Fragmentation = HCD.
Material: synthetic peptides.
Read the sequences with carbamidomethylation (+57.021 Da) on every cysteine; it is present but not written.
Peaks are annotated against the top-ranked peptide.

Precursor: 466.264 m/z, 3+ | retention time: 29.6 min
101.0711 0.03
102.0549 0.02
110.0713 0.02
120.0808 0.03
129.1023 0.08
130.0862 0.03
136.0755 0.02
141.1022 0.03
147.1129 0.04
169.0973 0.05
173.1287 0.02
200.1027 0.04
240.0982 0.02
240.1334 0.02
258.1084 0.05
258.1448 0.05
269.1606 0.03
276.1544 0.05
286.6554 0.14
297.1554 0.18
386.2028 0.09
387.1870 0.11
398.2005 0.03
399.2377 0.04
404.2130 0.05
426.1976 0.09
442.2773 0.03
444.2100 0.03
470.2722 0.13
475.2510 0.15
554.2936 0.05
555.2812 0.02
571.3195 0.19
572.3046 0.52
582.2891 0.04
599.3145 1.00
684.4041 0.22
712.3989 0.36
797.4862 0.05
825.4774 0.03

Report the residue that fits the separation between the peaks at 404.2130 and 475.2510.
The two peaks differ by 71.0380; this matches alanine (A), residue mass 71.0371.

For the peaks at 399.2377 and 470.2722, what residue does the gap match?
That is a gap of 71.0345, so it matches alanine (A) (residue mass 71.0371).

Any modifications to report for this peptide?
No modifications to list.

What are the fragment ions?
y1 +K (147.11); y2 +E (276.15); y3 +Q (404.21); y4 +A (475.25); y5 +P (572.30); y5++ (286.66); b3 +REI (399.24); b4 +A (470.27); b5 +E (599.31); b6 +I (712.40); b7 +L (825.48); y1-H2O (129.10); y1-NH3 (130.09); y2-H2O (258.14); y3-H2O (386.20); y3-NH3 (387.19); y5-H2O (554.29); y5-NH3 (555.28); b5-NH3 (582.29); a4 (442.28); a5 (571.32); a6 (684.40); a7 (797.49); int(PA-CO) (141.10); int(PA) (169.10); int(AQ) (200.10); int(QE-H2O) (240.10); int(QE) (258.11); int(PAQ) (297.16); int(PAQE) (426.20); imm Q (101.07); imm E (102.05)

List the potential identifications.
REIAEILPAQEK
Certainty: 99%